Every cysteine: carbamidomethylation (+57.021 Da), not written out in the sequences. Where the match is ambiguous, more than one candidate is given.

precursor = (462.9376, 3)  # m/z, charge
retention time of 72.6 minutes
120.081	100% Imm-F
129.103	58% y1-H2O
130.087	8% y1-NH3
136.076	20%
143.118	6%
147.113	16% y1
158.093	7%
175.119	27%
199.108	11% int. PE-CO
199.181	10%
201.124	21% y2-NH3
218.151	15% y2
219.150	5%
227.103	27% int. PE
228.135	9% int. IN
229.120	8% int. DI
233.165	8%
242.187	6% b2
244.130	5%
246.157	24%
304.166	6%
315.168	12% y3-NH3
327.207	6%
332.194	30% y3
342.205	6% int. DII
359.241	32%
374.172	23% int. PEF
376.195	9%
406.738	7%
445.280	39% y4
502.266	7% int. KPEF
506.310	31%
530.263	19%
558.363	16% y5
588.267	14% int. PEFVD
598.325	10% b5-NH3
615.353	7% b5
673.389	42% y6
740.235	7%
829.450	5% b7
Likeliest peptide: LKPEFVDIINAK
Certainty: confident
Modifications: none
Theoretical neutral mass: 1385.7919 Da
Precursor mass error: -0.6 ppm
Intensity explained: 68%
Backbone bonds with an ion: 8 of 11
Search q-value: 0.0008
Taxon: Homo sapiens
Precursor neutral mass: 1385.791 Da
Specificity: one end was not made by the enzyme
Stretches of unproven order: L1-K2, P3-F5

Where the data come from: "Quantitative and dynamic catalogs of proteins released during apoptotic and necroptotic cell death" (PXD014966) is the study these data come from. Derived from Homo sapiens. Protease: trypsin. Peptides were fragmented with HCD.